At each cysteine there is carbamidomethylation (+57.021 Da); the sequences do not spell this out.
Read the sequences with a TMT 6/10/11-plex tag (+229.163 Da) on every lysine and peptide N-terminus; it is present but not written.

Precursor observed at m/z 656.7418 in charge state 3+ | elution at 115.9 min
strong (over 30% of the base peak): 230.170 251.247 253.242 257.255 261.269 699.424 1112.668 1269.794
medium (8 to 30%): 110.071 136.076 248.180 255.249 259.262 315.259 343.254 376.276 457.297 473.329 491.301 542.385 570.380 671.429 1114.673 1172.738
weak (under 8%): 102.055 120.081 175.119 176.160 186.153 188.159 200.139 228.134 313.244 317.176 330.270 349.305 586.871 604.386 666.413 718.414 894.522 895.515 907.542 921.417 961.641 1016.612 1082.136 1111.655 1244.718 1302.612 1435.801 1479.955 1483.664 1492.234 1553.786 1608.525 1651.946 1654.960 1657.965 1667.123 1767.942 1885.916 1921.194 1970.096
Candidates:
1) LNLEPPNKIDK (99%)
Chemical formula: C81[13C]12H157N18[15N]3O24; Calculated monoisotopic mass: 1967.2024 Da; Backbone bonds with an ion: 9 of 10; Observed mass: 1967.204 Da; Residues whose order the peaks leave open: P6-N7
Fragment annotation:
102.055  imm(E)
230.170  whole tag
315.259  a1
343.254  b1
376.276  y1
457.297  b2
491.301  y2
542.385  a3
570.380  b3
586.871  y6++
604.386  y3
666.413  internal PPNK
671.429  a4
699.424  b4
894.522  internal PPNKID
961.641  y4
1172.738  y6
1269.794  y7

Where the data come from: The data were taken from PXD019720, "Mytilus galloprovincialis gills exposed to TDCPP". The sample analysed here came from Mytilus galloprovincialis. Sample conditions: run type: fraction series; material: gills; mixed conditions: control, solvent control (acetone) and TDCPP 10 µg/L at 7 and 28 days; extract: high pH reversed-phase peptide fraction; fraction: fraction 6. Digestion protease: trypsin. The peptides were measured on LTQ Orbitrap Elite.